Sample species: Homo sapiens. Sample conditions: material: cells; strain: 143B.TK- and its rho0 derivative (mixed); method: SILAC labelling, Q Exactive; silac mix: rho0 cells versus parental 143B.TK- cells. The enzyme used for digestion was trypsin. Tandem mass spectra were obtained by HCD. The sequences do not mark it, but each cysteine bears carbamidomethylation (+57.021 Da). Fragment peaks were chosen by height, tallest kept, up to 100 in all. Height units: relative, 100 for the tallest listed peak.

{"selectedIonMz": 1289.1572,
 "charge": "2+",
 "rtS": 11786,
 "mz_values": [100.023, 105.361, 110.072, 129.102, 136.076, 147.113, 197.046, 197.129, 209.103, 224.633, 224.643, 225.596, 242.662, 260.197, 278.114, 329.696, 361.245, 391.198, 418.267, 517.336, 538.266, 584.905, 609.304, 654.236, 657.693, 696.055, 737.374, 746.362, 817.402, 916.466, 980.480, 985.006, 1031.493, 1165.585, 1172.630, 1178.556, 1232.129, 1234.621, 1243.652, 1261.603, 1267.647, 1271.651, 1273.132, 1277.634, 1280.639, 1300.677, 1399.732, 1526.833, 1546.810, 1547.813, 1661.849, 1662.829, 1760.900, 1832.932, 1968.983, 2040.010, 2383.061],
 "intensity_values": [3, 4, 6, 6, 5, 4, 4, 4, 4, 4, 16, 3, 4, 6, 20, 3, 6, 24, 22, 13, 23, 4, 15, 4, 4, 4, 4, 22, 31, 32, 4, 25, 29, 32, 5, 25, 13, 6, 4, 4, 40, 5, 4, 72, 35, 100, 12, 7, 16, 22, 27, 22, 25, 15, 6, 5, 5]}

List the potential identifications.
[Carbamyl]-AYLFAHAVDFVPSEENNLVGTLK
How sure: 0.99
Next best: none in contention

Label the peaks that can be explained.
y(1)+ +K (147.113), y(2)+ +L (260.197), y(3)+ +T (361.245), y(4)+ +G (418.267), y(5)+ +V (517.336), y(12)+ (1300.677), y(13)+ +V (1399.732), y(14)+ +F (1546.810), y(15)+ +D (1661.849), y(16)+ +V (1760.900), y(18)+ +HA (1968.983), y(18)++ (985.006), y(22)++ (1232.129), b(2)+ +[Carbamyl]-AY (278.114), b(3)+ +L (391.198), b(4)+ +F (538.266), b(5)+ +A (609.304), b(6)+ +H (746.362), b(7)+ +A (817.402), b(8)+ +V (916.466), b(9)+ +D (1031.493), b(10)+ +F (1178.556), b(11)+ +V (1277.634), y(1)-H2O+ (129.102), p-NH3++ (1280.639), internal-VP (197.129), internal-AH (209.103), Imm-H (110.072), Imm-Y (136.076), y(14)+ isotope (1547.813)

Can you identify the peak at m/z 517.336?
m/z 517.336 is identified as y(5)+, representing the last 5 residues (VGTLK), charge 1+.